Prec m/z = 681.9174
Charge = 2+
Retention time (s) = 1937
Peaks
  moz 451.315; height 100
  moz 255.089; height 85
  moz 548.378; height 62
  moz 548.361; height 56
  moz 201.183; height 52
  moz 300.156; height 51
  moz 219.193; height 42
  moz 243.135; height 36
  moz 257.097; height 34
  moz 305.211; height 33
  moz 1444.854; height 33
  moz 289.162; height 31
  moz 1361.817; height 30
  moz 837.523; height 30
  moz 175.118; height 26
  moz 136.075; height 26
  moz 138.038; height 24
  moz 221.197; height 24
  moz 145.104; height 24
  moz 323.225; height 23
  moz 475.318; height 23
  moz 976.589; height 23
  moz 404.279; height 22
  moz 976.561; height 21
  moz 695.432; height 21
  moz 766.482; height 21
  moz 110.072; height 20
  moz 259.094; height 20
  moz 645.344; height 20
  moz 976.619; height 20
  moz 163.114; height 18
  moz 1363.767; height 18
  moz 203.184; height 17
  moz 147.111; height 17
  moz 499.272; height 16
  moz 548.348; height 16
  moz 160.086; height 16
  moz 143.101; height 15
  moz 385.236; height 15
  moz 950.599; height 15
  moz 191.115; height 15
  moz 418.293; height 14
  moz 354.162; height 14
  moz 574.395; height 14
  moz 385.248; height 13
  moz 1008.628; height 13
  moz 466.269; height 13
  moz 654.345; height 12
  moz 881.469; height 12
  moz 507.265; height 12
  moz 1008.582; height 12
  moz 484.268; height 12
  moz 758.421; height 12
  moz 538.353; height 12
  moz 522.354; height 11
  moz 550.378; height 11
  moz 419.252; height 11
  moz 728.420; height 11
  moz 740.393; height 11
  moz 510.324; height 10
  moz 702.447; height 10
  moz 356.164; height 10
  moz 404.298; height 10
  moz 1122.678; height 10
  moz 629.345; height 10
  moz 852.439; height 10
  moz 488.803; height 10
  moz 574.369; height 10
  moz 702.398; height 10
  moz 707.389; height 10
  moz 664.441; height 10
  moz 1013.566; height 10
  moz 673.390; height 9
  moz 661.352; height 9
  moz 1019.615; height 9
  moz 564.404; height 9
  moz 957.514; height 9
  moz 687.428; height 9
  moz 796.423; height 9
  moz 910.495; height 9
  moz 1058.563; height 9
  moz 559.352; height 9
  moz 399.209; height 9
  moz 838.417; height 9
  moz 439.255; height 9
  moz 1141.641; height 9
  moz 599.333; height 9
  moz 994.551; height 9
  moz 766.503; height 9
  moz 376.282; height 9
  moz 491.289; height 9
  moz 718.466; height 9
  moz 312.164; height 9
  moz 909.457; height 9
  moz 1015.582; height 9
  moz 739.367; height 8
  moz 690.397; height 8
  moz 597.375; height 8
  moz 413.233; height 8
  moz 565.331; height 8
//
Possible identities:
* IEGLLAAFPK(itraq8) (99%)
Modified residues: an iTRAQ 8-plex tag on K10
Formula: C58[13C]7H107N14[15N]O16
Calculated mass: 1361.8225 Da
Precursor error: -1.7 ppm
Bond coverage: 8 of 9
Measured neutral mass: 1361.820 Da
Order taken from the database: I1-E2
Peaks accounted for: 243.135 = b2, 300.156 = b3, 305.211 = whole tag, 385.248 = a4, 413.233 = b4, 419.252 = y5++, 451.315 = y1, 548.378 = y2, 695.432 = y3, 766.482 = y4, 837.523 = y5, 950.599 = y6

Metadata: In terms of species, the sample is from Arachis hypogaea. Proteins were digested with trypsin. Acquisition instrument: TripleTOF 5600.